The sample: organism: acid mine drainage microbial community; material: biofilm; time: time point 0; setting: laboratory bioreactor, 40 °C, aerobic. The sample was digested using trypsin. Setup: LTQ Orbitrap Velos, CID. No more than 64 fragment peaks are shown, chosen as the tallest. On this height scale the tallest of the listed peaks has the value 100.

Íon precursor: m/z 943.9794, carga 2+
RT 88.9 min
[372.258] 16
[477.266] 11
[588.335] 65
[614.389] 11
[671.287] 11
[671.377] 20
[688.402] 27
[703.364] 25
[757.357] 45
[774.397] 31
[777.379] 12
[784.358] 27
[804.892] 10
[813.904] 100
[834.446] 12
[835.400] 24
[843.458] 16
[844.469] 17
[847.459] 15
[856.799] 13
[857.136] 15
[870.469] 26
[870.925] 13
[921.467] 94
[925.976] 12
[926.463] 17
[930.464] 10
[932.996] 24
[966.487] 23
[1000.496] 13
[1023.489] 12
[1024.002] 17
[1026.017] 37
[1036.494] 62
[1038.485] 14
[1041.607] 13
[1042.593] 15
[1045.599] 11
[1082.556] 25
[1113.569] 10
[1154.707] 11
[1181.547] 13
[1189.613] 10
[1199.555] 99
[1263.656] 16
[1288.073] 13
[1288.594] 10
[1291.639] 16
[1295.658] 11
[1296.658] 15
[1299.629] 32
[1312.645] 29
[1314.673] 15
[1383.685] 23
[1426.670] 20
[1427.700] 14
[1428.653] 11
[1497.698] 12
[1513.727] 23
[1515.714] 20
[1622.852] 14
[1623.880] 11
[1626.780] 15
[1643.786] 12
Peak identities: y3 = 372.258; y5 = 588.335; y6 = 703.364; y7 = 774.397; y8 = 921.467; y9 = 1036.494; y10 = 1199.555; y11 = 1312.645; y12 = 1426.670; y13 = 1513.727; y13++ = 757.357; y14 = 1626.780; y14++ = 813.904; b6 = 688.402; b8 = 966.487; b9 = 1113.569; b11 = 1299.629; b13 = 1515.714; b14 = 1643.786; b15++ = 870.925; y10-H2O = 1181.547; y14-H2O++ = 804.892; b6-NH3 = 671.377; b7-NH3 = 834.446; b13-H2O = 1497.698
Plausible peptides: {"FILSNLYDFADSEKPK": "99%"}
Modifications: none | Molecular formula: C88H131N19O27 | Monoisotopic mass: 1885.9462 Da | Intensity explained: 58% | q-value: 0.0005 | Observed mass: 1885.944 Da | Order taken from the database: F1-I2, S12-E13